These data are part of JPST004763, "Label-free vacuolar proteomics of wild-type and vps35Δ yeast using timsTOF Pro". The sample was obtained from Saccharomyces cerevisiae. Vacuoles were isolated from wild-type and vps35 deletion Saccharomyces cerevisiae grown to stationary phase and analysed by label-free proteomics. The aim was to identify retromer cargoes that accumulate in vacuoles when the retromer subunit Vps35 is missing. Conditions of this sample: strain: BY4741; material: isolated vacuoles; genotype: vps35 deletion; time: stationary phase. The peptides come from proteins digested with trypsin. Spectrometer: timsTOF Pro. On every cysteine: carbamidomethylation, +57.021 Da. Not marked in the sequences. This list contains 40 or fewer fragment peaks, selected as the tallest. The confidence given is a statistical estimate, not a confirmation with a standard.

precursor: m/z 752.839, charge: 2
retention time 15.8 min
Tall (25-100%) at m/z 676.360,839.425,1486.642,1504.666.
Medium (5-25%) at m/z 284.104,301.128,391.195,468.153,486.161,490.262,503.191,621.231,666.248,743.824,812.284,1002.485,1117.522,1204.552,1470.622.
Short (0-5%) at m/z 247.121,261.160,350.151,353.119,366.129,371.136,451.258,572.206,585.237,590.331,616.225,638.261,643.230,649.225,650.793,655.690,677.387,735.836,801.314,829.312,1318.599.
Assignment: WNSDYYSVVTDR
Probability correct: 99%
Molecular formula: C67H93N17O23; Calculated mass: 1503.6630 Da; Cleavages seen: 8 of 11; Measured neutral mass: 1503.663 Da; Residues whose order the peaks leave open: S7-V8, T10-R12
What each peak is: 1504.666 is p | 839.425 is y7 | 676.360 is y6 | 743.824 is p-H2O++ | 490.262 is y4 | 391.195 is y3 | 486.161 is b4-NH3 | 301.128 is b2 | 503.191 is b4 | 1204.552 is y10 | 812.284 is b6-NH3 | 1002.485 is y8 | 284.104 is b2-NH3 | 1117.522 is y9 | 666.248 is b5 | 829.312 is b6 | 801.314 is a6 | 638.261 is a5 | 649.225 is b5-NH3 | 1318.599 is y11 | 366.129 is int SDY | 371.136 is b3-NH3 | 650.793 is y11-H2O++